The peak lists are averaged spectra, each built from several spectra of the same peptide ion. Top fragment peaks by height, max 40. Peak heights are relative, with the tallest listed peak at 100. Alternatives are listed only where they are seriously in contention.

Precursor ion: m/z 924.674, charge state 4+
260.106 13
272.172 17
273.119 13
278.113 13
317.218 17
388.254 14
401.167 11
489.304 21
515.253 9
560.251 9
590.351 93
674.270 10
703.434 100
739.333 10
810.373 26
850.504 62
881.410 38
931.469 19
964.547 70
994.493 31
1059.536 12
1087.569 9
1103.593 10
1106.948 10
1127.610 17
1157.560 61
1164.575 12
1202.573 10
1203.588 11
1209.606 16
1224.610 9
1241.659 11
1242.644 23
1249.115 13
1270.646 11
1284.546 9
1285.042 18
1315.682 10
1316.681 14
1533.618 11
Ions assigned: 273.119 (b3); 278.113 (internal YN); 317.218 (y3); 388.254 (y4); 489.304 (y5); 590.351 (y6); 703.434 (y7); 850.504 (y8); 964.547 (y9); 1127.610 (y10); 1242.644 (y11); 1285.042 (b24^2); 1533.618 (b14)
Peptide call: GNTSLYDHNNNTSDYSKN[Deamidated]GAGIEN[Deamidated]YNFITTAGLK
Probability correct: 0.30
Other candidates: GNTSLYDHNNN[Deamidated]TSDYSKN[Deamidated]GAGIENYNFITTAGLK (confidence 0.15); GNTSLYDHN[Deamidated]NNTSDYSKN[Deamidated]GAGIENYNFITTAGLK (confidence 0.15); GNTSLYDHNN[Deamidated]NTSDYSKN[Deamidated]GAGIENYNFITTAGLK (confidence 0.10); something unlisted (confidence 0.30)
Localization is not certain.

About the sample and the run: The sample material stems from Escherichia coli. The technique used to fragment the peptides was HCD.